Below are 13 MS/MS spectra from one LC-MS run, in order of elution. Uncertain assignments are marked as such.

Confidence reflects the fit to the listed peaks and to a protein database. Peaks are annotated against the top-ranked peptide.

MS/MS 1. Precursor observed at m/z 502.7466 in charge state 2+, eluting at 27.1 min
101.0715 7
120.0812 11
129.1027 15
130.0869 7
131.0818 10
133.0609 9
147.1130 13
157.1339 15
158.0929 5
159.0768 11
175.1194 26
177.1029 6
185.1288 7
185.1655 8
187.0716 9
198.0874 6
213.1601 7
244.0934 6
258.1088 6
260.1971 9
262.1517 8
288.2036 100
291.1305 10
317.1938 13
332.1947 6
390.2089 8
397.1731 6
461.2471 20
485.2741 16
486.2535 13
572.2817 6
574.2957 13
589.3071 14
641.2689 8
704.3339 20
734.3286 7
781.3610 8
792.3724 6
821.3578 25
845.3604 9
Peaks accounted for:
* 175.12 = y1
* 262.15 = y2
* 390.21 = y3
* 461.25 = y4
* 589.31 = y5
* 704.33 = y6
* 187.07 = b2
* 158.09 = y1-NH3
* 572.28 = y5-NH3
* 397.17 = b4-H2O
* 159.08 = a2
* 101.07 = imm(Q)
Suggested sequence: EGLDQAQSR isolated at M+1
Match probability: 99%
Mods: none
Chemical formula: C39H66N14O17
Monoisotopic mass: 1002.4730 Da
Bonds covered: 7 of 8
Neutral mass: 1003.479 Da (M+1 peak)

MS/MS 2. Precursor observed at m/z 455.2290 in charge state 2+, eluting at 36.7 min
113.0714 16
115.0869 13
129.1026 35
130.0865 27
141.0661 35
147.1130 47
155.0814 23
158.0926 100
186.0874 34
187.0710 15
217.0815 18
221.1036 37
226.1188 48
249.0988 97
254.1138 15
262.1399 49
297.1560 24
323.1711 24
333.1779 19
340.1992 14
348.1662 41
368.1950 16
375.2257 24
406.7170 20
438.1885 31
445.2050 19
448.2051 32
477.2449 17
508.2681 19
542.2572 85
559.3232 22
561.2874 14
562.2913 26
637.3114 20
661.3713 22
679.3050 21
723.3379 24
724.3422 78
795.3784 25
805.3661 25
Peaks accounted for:
* 445.21 = y5
* 542.26 = y6
* 297.16 = b4
* 368.20 = b5
* 186.09 = y2-H2O
* 187.07 = y2-NH3
* 115.09 = a2
* 340.20 = a5
Suggested sequence: AAPGAPPGSNA
Match probability: 80%
Neutral mass: 908.443 Da

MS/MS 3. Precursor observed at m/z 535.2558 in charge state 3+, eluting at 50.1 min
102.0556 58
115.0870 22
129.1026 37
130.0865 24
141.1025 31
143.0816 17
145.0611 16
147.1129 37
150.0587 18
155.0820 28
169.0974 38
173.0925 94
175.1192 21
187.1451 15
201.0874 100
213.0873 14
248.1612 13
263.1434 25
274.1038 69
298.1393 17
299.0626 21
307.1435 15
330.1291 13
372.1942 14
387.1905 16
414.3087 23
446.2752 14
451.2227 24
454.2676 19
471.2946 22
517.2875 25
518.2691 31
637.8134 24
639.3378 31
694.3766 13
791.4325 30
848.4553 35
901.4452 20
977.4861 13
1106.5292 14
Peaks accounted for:
* 147.11 = y1
* 248.16 = y2
* 694.38 = y5
* 791.43 = y6
* 848.46 = y7
* 977.49 = y8
* 1106.53 = y9
* 637.81 = y11++
* 201.09 = b2
* 330.13 = b3
* 129.10 = y1-H2O
* 130.09 = y1-NH3
* 173.09 = a2
* 298.14 = internal EPA
* 102.06 = imm(E)
Suggested sequence: AEEPAEEGPPK[+58.0055]YTK
Match probability: 70%
Neutral mass: 1602.746 Da

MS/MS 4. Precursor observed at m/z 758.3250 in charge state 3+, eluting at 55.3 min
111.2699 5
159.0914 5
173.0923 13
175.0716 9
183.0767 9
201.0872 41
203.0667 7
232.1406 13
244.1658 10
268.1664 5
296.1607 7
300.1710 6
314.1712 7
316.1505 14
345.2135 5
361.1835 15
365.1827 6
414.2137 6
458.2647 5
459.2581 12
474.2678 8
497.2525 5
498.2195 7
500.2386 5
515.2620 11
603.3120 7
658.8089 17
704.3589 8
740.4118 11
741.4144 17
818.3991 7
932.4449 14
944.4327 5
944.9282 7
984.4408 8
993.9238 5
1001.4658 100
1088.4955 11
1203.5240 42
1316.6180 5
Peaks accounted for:
* 201.09 = b2
* 944.43 = y17-H3PO4++
* 984.44 = y17-H2O++
* 183.08 = b2-H2O
* 173.09 = a2
* 944.93 = y17-H3PO4++ isotope
Suggested sequence: EASPGQTHPEEEEEAQS[+79.9663]PLK
Match probability: 30%
Neutral mass: 2271.953 Da

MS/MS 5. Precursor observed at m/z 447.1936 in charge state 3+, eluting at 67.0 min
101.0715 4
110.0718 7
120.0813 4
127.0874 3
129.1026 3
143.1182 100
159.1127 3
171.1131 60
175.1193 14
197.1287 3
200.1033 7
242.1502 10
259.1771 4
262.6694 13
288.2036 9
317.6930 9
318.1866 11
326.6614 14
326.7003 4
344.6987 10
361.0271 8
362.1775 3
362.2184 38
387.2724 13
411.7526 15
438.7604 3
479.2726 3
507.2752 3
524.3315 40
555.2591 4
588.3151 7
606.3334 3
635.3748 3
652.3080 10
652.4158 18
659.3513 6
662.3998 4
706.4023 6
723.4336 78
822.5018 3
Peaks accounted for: -
Suggested sequence: unassigned
Neutral mass: 1338.559 Da

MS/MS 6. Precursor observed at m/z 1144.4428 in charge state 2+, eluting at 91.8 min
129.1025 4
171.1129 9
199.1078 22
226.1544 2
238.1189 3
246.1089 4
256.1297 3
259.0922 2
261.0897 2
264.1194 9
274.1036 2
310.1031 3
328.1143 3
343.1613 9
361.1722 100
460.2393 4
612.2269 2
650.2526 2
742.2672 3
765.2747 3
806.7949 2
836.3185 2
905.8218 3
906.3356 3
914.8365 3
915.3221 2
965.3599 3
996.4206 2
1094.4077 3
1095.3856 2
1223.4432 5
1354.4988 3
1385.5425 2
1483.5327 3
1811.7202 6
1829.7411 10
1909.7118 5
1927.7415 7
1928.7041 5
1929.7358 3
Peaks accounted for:
* 264.12 = y3
* 361.17 = y4
* 460.24 = y5
* 226.15 = b2
* 650.25 = b6
* 765.27 = b7
* 836.32 = b8
* 965.36 = b9
* 1094.41 = b10
* 1223.44 = b11
* 612.23 = b11++
* 1354.50 = b12
* 1483.53 = b13
* 742.27 = b13++
* 806.79 = b14++
* 914.84 = b16++
* 1927.74 = b17
* 246.11 = y3-H2O
* 343.16 = y4-H2O
* 996.42 = b10-H3PO4
* 1385.54 = b13-H3PO4
* 905.82 = b16-H2O++
* 1829.74 = b17-H3PO4
* 1909.71 = b17-H2O
* 171.11 = internal PT-CO
* 199.11 = internal PT
* 238.12 = internal PTG-H2O
* 256.13 = internal PTG
* 259.09 = internal EE
* 261.09 = internal EM
Suggested sequence: KPGS[+79.9663]AEDAEEEMEEDTVPTGS
Match probability: 95%
Mods: phosphorylation on S4
Chemical formula: C88H139N22O45PS
Monoisotopic mass: 2286.8723 Da
Bonds covered: 13 of 20
Neutral mass: 2286.871 Da

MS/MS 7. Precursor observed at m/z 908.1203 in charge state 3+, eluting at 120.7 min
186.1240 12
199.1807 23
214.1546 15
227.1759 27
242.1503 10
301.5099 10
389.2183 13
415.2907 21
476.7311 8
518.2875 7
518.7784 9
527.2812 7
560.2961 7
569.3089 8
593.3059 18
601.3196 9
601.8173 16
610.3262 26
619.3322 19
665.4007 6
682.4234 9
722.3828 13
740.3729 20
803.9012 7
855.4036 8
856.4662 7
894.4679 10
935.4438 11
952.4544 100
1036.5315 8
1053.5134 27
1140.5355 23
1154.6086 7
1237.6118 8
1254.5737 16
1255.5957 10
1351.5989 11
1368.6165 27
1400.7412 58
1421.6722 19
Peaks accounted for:
* 389.22 = y4
* 593.31 = y6
* 740.37 = y7
* 855.40 = y8
* 952.45 = y9
* 476.73 = y9++
* 1053.51 = y10
* 1140.54 = y11
* 1254.57 = y12
* 1368.62 = y13
* 242.15 = b2
* 682.42 = b6
* 527.28 = b11++
* 1154.61 = b12
* 935.44 = y9-NH3
* 1351.60 = y13-NH3
* 665.40 = b6-NH3
* 894.47 = b9-NH3
* 1036.53 = b11-NH3
* 518.29 = b11-H2O++
* 518.78 = b11-NH3++
* 569.31 = b12-NH3++
* 619.33 = b13-H2O++
* 214.15 = a2
Suggested sequence: QIAAK[+57.0215]IGGDAATTVNNSTPDFGFGGQK
Match probability: 65%
Neutral mass: 2721.339 Da

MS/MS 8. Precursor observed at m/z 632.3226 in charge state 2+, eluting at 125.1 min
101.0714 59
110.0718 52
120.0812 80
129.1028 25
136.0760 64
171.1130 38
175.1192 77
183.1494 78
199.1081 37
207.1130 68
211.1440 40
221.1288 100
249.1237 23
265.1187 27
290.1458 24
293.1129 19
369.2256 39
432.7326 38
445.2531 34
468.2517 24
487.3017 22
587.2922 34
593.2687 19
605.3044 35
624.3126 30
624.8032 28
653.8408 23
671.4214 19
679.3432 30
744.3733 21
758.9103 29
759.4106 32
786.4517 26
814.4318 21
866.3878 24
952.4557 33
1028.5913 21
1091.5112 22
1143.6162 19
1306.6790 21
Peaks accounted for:
* 952.46 = y8
* 199.11 = b2
* 432.73 = b8++
* 468.25 = b9++
* 171.11 = a2
* 110.07 = imm(H)
* 120.08 = imm(F)
* 136.08 = imm(Y)
Suggested sequence: TPISLTNHAYF
Match probability: 60%
Neutral mass: 1262.631 Da

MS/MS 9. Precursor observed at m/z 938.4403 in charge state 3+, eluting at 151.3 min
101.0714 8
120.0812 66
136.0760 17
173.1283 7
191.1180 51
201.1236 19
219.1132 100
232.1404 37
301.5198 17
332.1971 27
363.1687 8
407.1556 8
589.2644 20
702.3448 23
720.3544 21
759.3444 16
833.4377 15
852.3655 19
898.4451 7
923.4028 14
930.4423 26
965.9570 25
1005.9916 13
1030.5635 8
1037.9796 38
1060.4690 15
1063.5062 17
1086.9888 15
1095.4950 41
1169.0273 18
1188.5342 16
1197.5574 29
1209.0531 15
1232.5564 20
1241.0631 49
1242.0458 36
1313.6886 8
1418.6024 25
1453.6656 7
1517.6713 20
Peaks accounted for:
* 232.14 = y2
* 852.37 = y7
* 923.40 = y8
* 1060.47 = y9
* 1188.53 = y10
* 1418.60 = y12
* 1517.67 = y13
* 759.34 = y13++
* 930.44 = y17++
* 965.96 = y18++
* 1037.98 = y20++
* 1095.50 = y21++
* 1169.03 = y22++
* 1197.56 = y23++
* 1241.06 = y24++
* 219.11 = b2
* 332.20 = b3
* 898.45 = y17-CH4SO++
* 1005.99 = y20-CH4SO++
* 1086.99 = y21-NH3++
* 1209.05 = y24-CH4SO++
* 1232.56 = y24-NH3++
* 191.12 = a2
* 173.13 = internal IS-CO
* 201.12 = internal IS
* 407.16 = internal SGFD
* 101.07 = imm(Q)
* 120.08 = imm(F)
Suggested sequence: AFISGFDGSAGTAIVTEQHAAM[+15.9949]WTDGR isolated at M+1
Match probability: 99%
Mods: oxidation on M22
Chemical formula: C122H182N34O41S
Monoisotopic mass: 2811.2922 Da
Bonds covered: 15 of 26
Neutral mass: 2812.299 Da (M+1 peak)

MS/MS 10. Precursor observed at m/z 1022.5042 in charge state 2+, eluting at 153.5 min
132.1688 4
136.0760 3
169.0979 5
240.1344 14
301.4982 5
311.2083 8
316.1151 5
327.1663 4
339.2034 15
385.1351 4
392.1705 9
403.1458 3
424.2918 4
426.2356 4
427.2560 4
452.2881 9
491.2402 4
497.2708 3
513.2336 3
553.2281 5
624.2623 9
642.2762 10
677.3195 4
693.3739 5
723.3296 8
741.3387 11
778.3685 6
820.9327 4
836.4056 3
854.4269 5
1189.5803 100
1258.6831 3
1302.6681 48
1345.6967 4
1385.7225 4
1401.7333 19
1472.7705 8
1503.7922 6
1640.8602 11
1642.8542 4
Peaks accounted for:
* 392.17 = y3
* 491.24 = y4
* 677.32 = y5
* 778.37 = y6
* 1189.58 = y10
* 1302.67 = y11
* 1401.73 = y12
* 1472.77 = y13
* 1640.86 = y15
* 820.93 = y15++
* 316.12 = b3
* 403.15 = b4
* 642.28 = b7
* 741.34 = b8
* 854.43 = b9
* 385.14 = b4-H2O
* 553.23 = b6-H2O
* 624.26 = b7-H2O
* 723.33 = b8-H2O
* 169.10 = internal PA
* 240.13 = internal PAA
* 327.17 = internal ASPA
* 339.20 = internal PAAV
* 426.24 = internal LPTN
* 452.29 = internal PAAVL
Suggested sequence: EDASPAAVLPTNVTWVGC[+57.0215]R isolated at M+1
Match probability: 99%
Mods: carbamidomethylation on C18
Chemical formula: C88H139N25O29S
Monoisotopic mass: 2041.9891 Da
Bonds covered: 10 of 18
Neutral mass: 2042.994 Da (M+1 peak)

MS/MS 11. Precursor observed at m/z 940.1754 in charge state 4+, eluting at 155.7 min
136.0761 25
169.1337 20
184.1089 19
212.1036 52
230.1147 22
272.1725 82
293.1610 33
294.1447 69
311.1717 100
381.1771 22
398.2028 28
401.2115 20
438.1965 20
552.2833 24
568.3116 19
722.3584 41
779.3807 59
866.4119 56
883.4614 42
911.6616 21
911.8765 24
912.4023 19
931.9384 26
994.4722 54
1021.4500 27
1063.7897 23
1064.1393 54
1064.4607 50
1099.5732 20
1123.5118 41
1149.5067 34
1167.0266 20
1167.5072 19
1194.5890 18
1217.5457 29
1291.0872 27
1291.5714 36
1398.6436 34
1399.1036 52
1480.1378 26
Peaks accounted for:
* 272.17 = y2
* 401.21 = y3
* 722.36 = y6
* 779.38 = y7
* 866.41 = y8
* 994.47 = y9
* 1123.51 = y10
* 1021.45 = y17++
* 1217.55 = y20++
* 1480.14 = y24++
* 1063.79 = y26+++
* 1149.51 = y29+++
* 212.10 = b2
* 311.17 = b3
* 398.20 = b4
* 568.31 = b6
* 293.16 = b3-H2O
* 294.14 = b3-NH3
* 381.18 = b4-NH3
* 438.20 = b5-NH3
* 184.11 = a2
* 136.08 = imm(Y)
Suggested sequence: NPVSGLTEYSQFTYQHC[+57.0215]EFTMLEQSGPSHEPR isolated at M+1
Match probability: 95%
Mods: carbamidomethylation on C17
Chemical formula: C163H238N44O55S2
Monoisotopic mass: 3755.6621 Da
Bonds covered: 14 of 31
Neutral mass: 3756.672 Da (M+1 peak)

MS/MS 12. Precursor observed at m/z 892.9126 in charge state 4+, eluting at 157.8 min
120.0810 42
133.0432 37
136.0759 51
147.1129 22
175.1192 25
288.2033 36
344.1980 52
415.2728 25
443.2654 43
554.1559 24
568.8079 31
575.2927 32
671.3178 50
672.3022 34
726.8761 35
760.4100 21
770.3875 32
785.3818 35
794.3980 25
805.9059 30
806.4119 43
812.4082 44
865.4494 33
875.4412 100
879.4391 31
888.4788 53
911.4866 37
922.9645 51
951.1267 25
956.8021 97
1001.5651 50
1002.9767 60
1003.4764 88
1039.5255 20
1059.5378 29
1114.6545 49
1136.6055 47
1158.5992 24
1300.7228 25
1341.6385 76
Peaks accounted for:
* 147.11 = y1
* 575.29 = y4
* 726.88 = y12++
* 770.39 = y13++
* 805.91 = y14++
* 879.44 = y15++
* 922.96 = y16++
* 1002.98 = y17++
* 812.41 = b8
* 911.49 = b9
* 794.40 = b8-H2O
* 554.16 = internal YDC[+57.0215]D
* 120.08 = imm(F)
* 133.04 = imm(C(cam))
* 136.08 = imm(Y)
* 806.41 = y14++ isotope
* 1003.48 = y17++ isotope
Suggested sequence: EPSVNSVVVYDC[+57.0215]DVC[+57.0215]SFASPNMHSVLVHYQK isolated at M+1
Match probability: 75%
Alternatives: DPSVNTVVVYDC[+57.0215]DVC[+57.0215]SFASPNMHSVLVHYQK isolated at M+1 (prob. 10%)
Neutral mass: 3567.621 Da (M+1 peak)

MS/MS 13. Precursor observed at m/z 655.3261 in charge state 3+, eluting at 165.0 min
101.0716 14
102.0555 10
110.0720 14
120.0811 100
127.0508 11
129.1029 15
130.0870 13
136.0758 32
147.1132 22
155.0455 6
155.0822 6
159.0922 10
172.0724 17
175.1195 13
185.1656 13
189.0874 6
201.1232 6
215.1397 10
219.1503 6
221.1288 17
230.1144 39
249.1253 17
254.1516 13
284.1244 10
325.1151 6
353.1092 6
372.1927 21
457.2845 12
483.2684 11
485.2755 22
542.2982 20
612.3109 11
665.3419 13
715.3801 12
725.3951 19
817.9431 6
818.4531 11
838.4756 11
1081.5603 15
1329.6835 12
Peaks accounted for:
* 147.11 = y1
* 483.27 = y4
* 612.31 = y5
* 725.40 = y6
* 838.48 = y7
* 1081.56 = y9
* 1329.68 = y11
* 665.34 = y11++
* 172.07 = b2
* 129.10 = y1-H2O
* 130.09 = y1-NH3
* 155.05 = b2-NH3
* 201.12 = internal VT
* 221.13 = internal TF-CO
* 249.13 = internal TF
* 101.07 = imm(Q)
* 102.06 = imm(E)
* 110.07 = imm(H)
* 120.08 = imm(F)
Suggested sequence: GNDTFVTFNEILEHAQK isolated at M+1
Match probability: 99%
Mods: none
Chemical formula: C87H131N23O29
Monoisotopic mass: 1961.9483 Da
Bonds covered: 8 of 16
Neutral mass: 1962.956 Da (M+1 peak)

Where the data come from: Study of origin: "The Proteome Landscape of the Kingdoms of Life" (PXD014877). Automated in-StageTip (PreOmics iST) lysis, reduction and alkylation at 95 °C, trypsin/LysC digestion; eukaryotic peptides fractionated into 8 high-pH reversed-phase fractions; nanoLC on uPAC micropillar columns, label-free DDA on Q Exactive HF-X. Recorded for this sample: organism: Gallus gallus; fraction: high-pH fraction 7. Peptides were produced with trypsin as the protease. Fragmentation method: HCD.